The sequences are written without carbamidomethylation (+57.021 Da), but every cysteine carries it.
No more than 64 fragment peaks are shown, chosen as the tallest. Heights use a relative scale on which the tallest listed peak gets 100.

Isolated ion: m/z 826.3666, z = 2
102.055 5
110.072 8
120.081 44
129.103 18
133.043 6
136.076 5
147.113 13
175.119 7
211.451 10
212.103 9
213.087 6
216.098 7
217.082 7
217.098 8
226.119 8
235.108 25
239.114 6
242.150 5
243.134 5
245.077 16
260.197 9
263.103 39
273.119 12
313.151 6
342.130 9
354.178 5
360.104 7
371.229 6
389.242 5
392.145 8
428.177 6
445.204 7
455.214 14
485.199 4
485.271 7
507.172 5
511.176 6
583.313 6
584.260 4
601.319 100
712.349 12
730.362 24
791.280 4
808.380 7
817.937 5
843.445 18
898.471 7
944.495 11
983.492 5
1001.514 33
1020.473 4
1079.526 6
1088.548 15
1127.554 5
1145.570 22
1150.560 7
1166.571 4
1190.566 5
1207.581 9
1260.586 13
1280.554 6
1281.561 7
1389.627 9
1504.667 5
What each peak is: {"147.113": "y(1)", "260.197": "y(2)", "389.242": "y(3)", "601.319": "y(5)", "730.362": "y(6)", "843.445": "y(7)", "944.495": "y(8)", "1001.514": "y(9)", "1088.548": "y(10)", "1145.570": "y(11)", "1260.586": "y(12)", "1389.627": "y(13)", "1504.667": "y(14)", "263.103": "b(2)", "392.145": "b(3)", "507.172": "b(4)", "129.103": "y(1)-H2O", "371.229": "y(3)-H2O", "583.313": "y(5)-H2O", "712.349": "y(6)-H2O", "1127.554": "y(11)-H2O", "791.280": "b(8)-H2O", "235.108": "a(2)", "213.087": "internal PD", "217.082": "internal DE-CO", "243.134": "internal IE", "245.077": "internal DE", "342.130": "internal EPD", "360.104": "internal DED", "455.214": "internal IEPD", "102.055": "imm E", "120.081": "imm F"}
Proposed sequence: FDEDGSGTIEPDELK [high]
Calculated monoisotopic mass: 1650.7261 Da
Mass error: -4.5 ppm
Share of listed intensity explained: 71%
Cleavages seen: 13 of 14
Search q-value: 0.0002
Protein match: Calcium-binding protein LPS1-alpha-like (LOC116299632, A0A6P8IDD9)
Protein positions: 395-409

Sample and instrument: Species of origin: Actinia fragacea. Conditions of this sample: extract: SDT buffer protein extract, trypsin digest. The digestion used trypsin. Mass spectrometer: Q Exactive HF. Fragmentation method: HCD.